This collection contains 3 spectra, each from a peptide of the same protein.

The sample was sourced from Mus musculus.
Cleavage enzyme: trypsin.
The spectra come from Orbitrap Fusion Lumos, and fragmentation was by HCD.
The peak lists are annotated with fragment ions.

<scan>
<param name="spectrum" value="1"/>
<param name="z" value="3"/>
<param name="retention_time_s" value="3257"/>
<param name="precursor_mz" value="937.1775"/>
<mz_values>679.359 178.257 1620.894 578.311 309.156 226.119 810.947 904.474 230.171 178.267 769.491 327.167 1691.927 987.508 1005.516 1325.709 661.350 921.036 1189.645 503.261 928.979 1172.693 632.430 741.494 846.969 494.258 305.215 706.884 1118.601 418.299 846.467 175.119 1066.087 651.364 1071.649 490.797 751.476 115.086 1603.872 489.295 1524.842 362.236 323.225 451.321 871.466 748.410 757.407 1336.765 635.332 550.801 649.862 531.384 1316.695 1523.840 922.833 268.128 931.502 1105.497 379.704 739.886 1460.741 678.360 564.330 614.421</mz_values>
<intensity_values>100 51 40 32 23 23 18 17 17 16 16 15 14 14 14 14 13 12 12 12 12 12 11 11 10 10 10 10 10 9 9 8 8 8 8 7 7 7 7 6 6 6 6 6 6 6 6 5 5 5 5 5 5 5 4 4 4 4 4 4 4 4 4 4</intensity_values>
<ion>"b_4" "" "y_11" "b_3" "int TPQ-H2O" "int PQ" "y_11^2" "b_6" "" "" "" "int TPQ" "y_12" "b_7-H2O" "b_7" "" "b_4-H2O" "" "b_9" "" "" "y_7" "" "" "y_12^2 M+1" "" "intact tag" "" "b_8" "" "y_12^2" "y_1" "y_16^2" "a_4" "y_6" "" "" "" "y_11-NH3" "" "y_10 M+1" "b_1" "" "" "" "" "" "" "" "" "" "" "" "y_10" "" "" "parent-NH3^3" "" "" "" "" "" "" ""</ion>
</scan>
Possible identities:
#1 [TMTpro]-GSETPQTIAPSTYTSTYLK[TMTpro]R (0.99)

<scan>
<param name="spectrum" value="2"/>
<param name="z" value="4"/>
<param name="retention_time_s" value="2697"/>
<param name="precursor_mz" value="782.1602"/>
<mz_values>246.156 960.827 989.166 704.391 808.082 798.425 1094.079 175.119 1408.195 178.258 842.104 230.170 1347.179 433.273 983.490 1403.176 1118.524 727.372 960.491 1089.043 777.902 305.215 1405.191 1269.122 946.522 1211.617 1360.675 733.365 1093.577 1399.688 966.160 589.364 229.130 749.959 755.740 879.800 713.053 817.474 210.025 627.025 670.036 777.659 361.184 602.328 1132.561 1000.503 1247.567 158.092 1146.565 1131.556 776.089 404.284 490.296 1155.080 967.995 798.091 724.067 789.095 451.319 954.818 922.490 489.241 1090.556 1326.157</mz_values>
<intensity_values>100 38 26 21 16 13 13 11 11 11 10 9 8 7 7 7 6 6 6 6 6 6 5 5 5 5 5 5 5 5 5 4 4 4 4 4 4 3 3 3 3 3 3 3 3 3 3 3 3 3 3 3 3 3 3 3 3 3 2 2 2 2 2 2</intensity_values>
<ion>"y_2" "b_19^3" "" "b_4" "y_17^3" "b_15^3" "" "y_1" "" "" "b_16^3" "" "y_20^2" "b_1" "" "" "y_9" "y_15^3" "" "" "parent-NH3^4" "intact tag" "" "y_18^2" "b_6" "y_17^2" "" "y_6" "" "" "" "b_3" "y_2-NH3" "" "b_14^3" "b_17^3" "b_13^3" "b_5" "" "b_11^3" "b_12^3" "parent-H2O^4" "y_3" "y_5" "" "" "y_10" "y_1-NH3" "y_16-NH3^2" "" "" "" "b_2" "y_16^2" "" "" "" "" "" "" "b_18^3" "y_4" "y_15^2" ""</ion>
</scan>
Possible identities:
#1 [TMTpro]-QGVDLEQSRK[TMTpro]EEEQQMLQDAR (0.99)

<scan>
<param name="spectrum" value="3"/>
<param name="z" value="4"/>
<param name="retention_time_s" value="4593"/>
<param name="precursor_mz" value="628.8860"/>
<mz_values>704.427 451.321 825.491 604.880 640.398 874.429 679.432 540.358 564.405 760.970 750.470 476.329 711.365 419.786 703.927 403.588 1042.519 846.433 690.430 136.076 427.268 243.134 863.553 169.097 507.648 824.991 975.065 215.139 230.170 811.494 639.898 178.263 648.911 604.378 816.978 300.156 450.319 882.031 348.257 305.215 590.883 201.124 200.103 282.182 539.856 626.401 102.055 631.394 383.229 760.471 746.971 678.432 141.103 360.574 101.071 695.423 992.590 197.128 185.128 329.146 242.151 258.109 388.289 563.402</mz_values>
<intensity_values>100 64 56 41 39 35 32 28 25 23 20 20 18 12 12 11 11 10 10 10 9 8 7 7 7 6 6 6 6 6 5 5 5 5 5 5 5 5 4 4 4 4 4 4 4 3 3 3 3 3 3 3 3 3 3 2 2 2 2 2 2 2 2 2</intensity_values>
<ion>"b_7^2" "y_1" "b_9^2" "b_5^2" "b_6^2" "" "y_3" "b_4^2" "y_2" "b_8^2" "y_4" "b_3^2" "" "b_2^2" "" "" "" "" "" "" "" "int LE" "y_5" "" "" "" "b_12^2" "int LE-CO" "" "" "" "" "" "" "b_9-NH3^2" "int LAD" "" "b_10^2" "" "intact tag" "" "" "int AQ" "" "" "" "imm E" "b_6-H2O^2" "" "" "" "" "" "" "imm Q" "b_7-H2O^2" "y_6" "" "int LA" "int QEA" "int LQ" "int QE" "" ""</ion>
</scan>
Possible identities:
#1 [TMTpro]-TK[TMTpro]LQEAQLELADIK[TMTpro] (0.99)

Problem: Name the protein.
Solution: Protein phosphatase 1 regulatory subunit 12B (Ppp1r12b, Q8BG95).

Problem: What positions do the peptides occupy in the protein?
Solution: QGVDLEQSRKEEEQQMLQDAR (180-200), GSETPQTIAPSTYTSTYLKR (536-555), TKLQEAQLELADIK (892-905).

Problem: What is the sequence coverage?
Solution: 55 out of 976 residues (6%).